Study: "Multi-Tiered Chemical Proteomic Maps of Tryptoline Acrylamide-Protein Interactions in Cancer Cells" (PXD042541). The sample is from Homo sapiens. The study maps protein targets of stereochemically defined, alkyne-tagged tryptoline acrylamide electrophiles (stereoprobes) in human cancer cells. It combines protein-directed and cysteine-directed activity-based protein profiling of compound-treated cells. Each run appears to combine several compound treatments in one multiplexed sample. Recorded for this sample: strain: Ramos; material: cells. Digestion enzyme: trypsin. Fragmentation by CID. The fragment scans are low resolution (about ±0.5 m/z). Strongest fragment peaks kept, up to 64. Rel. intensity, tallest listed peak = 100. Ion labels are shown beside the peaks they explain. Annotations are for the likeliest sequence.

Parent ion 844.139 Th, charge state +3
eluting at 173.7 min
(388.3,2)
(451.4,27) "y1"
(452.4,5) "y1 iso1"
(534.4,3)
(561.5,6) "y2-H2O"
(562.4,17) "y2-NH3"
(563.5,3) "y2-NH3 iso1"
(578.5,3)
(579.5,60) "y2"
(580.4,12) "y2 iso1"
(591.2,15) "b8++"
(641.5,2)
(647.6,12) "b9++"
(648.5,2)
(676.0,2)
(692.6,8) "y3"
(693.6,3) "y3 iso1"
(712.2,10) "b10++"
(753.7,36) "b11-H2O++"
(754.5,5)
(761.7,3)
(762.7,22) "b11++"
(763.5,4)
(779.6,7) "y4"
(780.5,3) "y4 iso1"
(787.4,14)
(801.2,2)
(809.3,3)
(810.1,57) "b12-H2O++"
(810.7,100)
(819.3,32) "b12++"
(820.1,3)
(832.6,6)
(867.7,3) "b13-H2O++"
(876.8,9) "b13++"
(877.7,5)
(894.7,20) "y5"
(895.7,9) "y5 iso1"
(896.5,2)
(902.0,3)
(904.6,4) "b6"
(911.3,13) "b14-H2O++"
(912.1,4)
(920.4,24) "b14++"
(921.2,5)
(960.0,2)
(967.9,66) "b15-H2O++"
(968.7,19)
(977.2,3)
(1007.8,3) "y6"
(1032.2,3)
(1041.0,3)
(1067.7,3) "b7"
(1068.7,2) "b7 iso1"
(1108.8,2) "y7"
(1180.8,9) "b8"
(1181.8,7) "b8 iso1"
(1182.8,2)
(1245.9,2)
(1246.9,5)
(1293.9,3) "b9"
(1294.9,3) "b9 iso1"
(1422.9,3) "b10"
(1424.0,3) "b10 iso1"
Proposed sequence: (tmtpro)-VENGAEYILETIDSLQK(tmtpro)
Estimated confidence: 99%
Modifications: a TMTpro tag on the N-terminus and a TMTpro tag on K17 | Calculated monoisotopic mass: 2529.3823 Da | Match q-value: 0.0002 | Source protein: SH2B adapter protein 2 (SH2B2, O14492)